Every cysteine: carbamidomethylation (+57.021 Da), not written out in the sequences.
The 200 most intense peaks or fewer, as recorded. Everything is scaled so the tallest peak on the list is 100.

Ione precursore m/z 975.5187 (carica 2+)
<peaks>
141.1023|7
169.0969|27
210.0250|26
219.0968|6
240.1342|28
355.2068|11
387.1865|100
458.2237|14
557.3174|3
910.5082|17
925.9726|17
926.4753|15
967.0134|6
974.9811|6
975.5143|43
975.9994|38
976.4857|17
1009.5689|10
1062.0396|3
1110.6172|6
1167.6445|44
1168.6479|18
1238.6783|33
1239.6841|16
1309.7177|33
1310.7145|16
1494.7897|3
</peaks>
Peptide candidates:
1. LDLNGQAAGTVTAAQALHAK: 90%
Modifications: none | Molecular formula: C83H140N26O28 | Calculated monoisotopic mass: 1949.0330 Da | Error: -5.2 ppm | Matched intensity: 45% | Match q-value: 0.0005 | Source protein: ProQ/FinO domain-containing protein (PP_2182, Q88KV7) | Protein positions: 115-134
Ion assignments:
355.2068 y(3)
910.5082 y(9)
967.0134 parent-NH3²⁺
975.5143 parent²⁺
1009.5689 y(10)
1110.6172 y(11)
1167.6445 y(12)
1168.6479 y(12)+i
1238.6783 y(13)
1239.6841 y(13)+i
1309.7177 y(14)
1310.7145 y(14)+i
1494.7897 y(16)

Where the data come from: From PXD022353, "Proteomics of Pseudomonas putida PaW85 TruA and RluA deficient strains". Biological source: Pseudomonas putida KT2440. Conditions of this sample: strain: PaW85 (KT2440 isogenic); material: whole cells; genotype: wild type; medium: M9 glucose + casamino acids; time: mid-log phase. enzyme=trypsin. Instrument: LTQ Orbitrap XL.